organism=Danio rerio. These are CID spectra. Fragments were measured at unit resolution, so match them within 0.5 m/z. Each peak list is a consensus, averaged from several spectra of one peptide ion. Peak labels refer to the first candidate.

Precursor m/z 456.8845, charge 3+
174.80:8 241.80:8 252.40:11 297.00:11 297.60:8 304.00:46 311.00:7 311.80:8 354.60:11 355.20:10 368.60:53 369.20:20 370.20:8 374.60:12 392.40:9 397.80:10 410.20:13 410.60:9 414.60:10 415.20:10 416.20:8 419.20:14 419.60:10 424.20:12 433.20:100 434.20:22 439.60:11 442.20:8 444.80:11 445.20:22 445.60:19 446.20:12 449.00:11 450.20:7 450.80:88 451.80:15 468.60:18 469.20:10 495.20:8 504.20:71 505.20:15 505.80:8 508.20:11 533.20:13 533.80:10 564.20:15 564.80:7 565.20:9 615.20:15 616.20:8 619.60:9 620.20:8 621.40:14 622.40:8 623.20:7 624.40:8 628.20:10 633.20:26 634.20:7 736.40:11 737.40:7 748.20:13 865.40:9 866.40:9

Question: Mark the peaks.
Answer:
y2 +ER 304.00
y3 +E 433.20
y4 +A 504.20
y5 +E 633.20
y6 +D 748.20
y6++ 374.60
y9++ +HEL 564.20
y10++ +Q 628.20
b4 508.20
b5 +L 621.40
b5++ 311.00
b6 +D 736.40
b6++ 368.60
b7 +E 865.40
b8++ +A 468.60
b9++ +E 533.20
y3-H2O 415.20
p-H2O+++ 450.80
y3 iso1 434.20
y4 iso1 505.20
y5 iso1 634.20

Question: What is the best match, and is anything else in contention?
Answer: LQHELDEAEER
Match probability: 99%
Alternatives: none close